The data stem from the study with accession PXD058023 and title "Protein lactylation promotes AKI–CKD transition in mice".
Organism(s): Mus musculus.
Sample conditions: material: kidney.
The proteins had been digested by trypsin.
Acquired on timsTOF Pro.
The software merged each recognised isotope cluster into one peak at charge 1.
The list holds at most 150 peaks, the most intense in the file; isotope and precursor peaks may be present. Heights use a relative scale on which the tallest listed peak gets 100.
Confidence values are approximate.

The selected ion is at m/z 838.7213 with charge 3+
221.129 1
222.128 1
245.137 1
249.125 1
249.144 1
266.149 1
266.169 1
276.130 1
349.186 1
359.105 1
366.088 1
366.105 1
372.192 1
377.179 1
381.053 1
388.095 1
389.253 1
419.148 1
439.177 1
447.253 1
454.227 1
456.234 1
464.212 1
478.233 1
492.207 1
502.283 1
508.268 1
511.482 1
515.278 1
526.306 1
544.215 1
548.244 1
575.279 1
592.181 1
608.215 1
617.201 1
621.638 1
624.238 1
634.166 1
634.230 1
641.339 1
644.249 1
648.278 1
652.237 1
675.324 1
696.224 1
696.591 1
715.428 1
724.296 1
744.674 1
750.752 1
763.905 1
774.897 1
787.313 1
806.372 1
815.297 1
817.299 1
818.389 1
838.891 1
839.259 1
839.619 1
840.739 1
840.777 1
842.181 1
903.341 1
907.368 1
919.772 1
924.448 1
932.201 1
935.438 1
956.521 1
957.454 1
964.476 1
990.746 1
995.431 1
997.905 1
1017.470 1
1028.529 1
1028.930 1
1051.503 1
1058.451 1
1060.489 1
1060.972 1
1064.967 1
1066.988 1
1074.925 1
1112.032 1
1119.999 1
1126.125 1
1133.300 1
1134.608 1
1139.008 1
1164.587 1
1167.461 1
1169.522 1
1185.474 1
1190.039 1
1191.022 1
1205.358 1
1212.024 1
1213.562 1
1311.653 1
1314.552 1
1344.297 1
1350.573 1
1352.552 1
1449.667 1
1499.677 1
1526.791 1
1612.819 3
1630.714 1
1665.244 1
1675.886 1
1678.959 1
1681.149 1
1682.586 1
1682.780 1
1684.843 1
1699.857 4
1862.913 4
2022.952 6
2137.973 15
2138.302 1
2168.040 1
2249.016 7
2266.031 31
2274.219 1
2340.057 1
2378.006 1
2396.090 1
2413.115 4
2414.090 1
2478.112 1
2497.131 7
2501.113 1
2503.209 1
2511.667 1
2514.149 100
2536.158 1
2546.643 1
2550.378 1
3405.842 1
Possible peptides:
1. TFQDC[+57.0215]YSSK[+86.0368]FLSHWDHITR (outside chance, 30%)
2. anything else (favoured, 70%)
Precursor neutral mass: 2513.142 Da
Fragment assignments: a2 221.129; b2 249.125; a3 349.186; b3 377.179; y3 389.253; a4 464.212; b4 492.207; y4 526.306; b5-H2O 634.230; y5 641.339; b5 652.237; b6 815.297; y7 964.476; y8 1051.503; y16-H2O^2+ 1060.489; y16-NH3^2+ 1060.972; b17^2+ 1119.999; y9 1164.587; b9-H2O 1185.474; y10 1311.653; b10 1350.573; y12 1612.819; y13 1699.857; y14 1862.913; y15 2022.952; y16 2137.973; y17-NH3 2249.016; y17 2266.031; b18 2340.057; y18-NH3 2396.090; y18 2413.115; prec 2514.149